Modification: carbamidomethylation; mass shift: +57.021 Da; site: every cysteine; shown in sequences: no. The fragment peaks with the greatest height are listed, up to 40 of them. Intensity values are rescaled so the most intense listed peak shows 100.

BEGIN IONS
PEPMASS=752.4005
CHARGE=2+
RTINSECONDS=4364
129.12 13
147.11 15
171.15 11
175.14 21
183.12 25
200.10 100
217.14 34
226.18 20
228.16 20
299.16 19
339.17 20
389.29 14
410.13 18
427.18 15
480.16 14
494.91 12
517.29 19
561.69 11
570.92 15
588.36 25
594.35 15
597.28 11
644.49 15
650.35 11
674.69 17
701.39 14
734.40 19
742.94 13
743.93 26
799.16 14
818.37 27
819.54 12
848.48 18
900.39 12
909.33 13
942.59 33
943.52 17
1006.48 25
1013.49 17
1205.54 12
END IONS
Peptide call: AQVGAAGTM[Oxidation]LAQTLR, probability 0.99
Monoisotopic mass: 1502.7875 Da | Precursor mass error: -0.7 ppm | Cleavages seen: 10 of 14 | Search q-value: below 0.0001 | Taxon: Mus musculus
Annotation: y1 at 175.14 | b2-NH3 at 183.12 | b2 at 200.10 | b3 at 299.16 | b4-NH3 at 339.17 | y3 at 389.29 | b5-NH3 at 410.13 | b5 at 427.18 | b6-H2O at 480.16 | y9-H2O²⁺ at 494.91 | y4 at 517.29 | y5 at 588.36 | y12-H2O²⁺ at 594.35 | y6 at 701.39 | y7 at 848.48 | y9 at 1006.48 | y12 at 1205.54

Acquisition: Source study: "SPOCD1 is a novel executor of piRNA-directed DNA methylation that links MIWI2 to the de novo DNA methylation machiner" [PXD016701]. The sample comes from Mus musculus. Sample details: material: foetal testis; time: embryonic day 16.5; genotype: wild type; treatment: benzonase; extract: anti-HA immunoprecipitation. The proteins were cleaved with trypsin. MS instrument: Orbitrap Fusion Lumos | fragmentation: HCD. Expect fragment mass errors of up to 0.5 m/z.